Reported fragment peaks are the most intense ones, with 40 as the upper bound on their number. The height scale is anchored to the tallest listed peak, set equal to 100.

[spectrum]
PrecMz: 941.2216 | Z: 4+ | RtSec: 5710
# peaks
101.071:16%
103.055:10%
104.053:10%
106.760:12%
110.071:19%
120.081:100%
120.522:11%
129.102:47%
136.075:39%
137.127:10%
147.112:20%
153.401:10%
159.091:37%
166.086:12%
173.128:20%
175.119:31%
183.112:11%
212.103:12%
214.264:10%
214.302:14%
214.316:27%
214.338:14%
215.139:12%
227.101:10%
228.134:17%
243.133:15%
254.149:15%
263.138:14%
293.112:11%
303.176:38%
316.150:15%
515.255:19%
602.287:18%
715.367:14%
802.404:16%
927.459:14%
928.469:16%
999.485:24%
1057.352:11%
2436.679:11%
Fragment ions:
175.119,y1
303.176,y2
515.255,y4
602.287,y5
715.367,y6
802.404,y7
101.071,immonium Q
104.053,immonium M
110.071,immonium H
136.075,immonium Y
159.091,immonium W
Best candidate: TGNLQLYDLASGTLLETIAAHDGALWSM(ox)SLSPDQR at M+1
Confidence: weak
Measured neutral mass: 3760.857 Da (M+1 peak)

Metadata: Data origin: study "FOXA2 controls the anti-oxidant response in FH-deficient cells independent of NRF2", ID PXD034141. In terms of species, the sample is from Mus musculus. Sample conditions: strain: Fh1-/- clone 1 cell line; material: cells; genotype: Fh1 knockout; time: 48 hours culture; extract: RIME immunoprecipitation, on-bead tryptic digest. Proteolytic enzyme: trypsin. Run on Q Exactive HF, fragmented with HCD.